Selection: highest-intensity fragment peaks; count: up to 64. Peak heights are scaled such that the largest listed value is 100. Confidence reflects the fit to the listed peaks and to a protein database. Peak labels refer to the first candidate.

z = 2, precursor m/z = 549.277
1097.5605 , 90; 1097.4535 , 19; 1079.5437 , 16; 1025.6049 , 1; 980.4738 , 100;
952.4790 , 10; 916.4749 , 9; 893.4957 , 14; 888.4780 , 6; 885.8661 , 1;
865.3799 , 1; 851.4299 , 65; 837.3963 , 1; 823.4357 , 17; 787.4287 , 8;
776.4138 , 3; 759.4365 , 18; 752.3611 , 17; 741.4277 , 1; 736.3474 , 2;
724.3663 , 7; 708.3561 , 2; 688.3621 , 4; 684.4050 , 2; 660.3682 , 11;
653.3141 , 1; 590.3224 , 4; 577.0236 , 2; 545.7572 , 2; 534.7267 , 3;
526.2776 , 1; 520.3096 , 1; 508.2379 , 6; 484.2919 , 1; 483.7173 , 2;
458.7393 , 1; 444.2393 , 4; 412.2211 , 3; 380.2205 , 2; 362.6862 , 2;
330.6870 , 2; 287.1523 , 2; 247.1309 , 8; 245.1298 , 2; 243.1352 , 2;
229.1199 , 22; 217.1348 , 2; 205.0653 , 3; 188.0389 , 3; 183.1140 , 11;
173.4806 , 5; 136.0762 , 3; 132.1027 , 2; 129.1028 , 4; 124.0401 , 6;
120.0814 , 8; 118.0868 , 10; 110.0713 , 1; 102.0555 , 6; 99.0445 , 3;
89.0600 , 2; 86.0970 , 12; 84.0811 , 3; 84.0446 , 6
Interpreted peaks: b8 (980.4738) | parent (1097.5605) | b7 (851.4299) | y2-H2O (229.1199) | b6 (752.3611) | a7 (823.4357) | y7 (893.4957) | a8 (952.4790) | y1 (118.0868) | b8-CH4SO (916.4749) | b7-CH4SO (787.4287) | imm F (120.0814) | y2 (247.1309) | a6 (724.3663) | imm E (102.0555) | b4 (508.2379) | imm E-H2O (84.0446) | b4-CH4SO (444.2393) | b6-CH4SO (688.3621) | y5 (590.3224) | b2 (205.0653) | PF-CO internal (217.1348) | PF internal (245.1298)
Peptide: GM(ox)FRPFVEV, probability 0.99
Molecular formula: C51H76N12O13S; Calculated monoisotopic mass: 1096.5376 Da; Bond coverage: 5 of 8; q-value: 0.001; Protein: Protein unc-13 homolog B (UNC13B, O14795); Observed mass: 1096.539 Da; Order not fixed by the main ion series: G1-M2, F3-R4, P5-F6

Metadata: This sample is of Homo sapiens origin. Recorded for this sample: run type: fraction series; strain: SK-N-MC expressing HLA-A*02:01; material: cells; health: Ewing sarcoma; treatment: untreated; extract: HLA class I peptides (bb7.2 immunoprecipitation); fraction: 2. Sample preparation did not include digestion with a protease. Spectra were acquired on Orbitrap Fusion.